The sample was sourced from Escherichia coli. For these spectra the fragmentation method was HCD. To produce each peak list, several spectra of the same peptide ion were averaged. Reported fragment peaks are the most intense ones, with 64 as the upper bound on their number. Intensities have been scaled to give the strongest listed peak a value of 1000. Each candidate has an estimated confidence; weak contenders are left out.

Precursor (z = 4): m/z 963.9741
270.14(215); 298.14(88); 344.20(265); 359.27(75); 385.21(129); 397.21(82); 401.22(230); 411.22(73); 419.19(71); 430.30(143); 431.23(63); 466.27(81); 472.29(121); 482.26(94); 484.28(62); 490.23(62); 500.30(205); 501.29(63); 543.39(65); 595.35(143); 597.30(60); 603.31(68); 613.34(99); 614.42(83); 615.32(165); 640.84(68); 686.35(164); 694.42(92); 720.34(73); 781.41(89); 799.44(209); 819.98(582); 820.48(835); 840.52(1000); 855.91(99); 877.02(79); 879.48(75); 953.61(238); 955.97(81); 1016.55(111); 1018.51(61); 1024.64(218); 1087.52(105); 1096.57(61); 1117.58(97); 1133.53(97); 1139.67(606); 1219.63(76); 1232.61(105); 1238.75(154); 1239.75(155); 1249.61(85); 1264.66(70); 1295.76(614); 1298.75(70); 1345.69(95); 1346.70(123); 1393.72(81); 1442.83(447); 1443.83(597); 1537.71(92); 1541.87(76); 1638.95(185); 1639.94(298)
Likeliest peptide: AVVTDDATGQKYPLADYALTPDMAIVDANLVMDMPK [60%]
Interpreted peaks: [(490.23, "y4"), (720.34, "y6"), (1018.51, "y9"), (1087.52, "b21-NH3^2"), (1133.53, "y10"), (1232.61, "y11"), (1249.61, "b12"), (1345.69, "y12"), (1346.70, "y12 isotope")]